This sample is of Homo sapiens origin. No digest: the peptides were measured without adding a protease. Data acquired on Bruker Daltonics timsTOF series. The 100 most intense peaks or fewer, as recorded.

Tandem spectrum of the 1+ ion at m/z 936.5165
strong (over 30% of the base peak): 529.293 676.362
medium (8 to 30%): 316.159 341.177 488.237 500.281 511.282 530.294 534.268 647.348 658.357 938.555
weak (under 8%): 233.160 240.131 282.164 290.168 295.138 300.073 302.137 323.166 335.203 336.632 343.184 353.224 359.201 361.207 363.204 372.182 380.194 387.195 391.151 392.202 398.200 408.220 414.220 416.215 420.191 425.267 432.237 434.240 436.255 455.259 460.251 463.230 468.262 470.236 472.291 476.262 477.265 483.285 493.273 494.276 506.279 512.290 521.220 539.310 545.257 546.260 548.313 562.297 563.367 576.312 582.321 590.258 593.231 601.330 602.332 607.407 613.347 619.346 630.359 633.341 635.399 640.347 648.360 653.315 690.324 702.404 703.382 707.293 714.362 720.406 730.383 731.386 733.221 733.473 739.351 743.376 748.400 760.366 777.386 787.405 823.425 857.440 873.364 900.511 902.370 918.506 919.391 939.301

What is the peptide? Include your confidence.
* IFFPAATGI - near certain, 99%

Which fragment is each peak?
y_3 290.168, y_4 361.207, y_5 432.237, y_6 529.293, y_7 676.362, y_8 823.425, b_3 408.220, b_5 576.312, b_6 647.348, b_7 748.400, y_6-H2O 511.282, y_7-H2O 658.357, b_7-H2O 730.383, b_8-H2O 787.405, a_2 233.160, a_5 548.313, a_6 619.346, a_7 720.406, precursor-H2O 918.506, int. PAA 240.131, int. FF 295.138, int. FPA 316.159, int. PAAT 341.177, int. FPAA 387.195, int. PAATG 398.200, int. FFPA 463.230, y_6-H2O isotope 512.290, y_6 isotope 530.294, b_6 isotope 648.360, b_7-H2O isotope 731.386

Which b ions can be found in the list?
b3, b5, b6 and b7.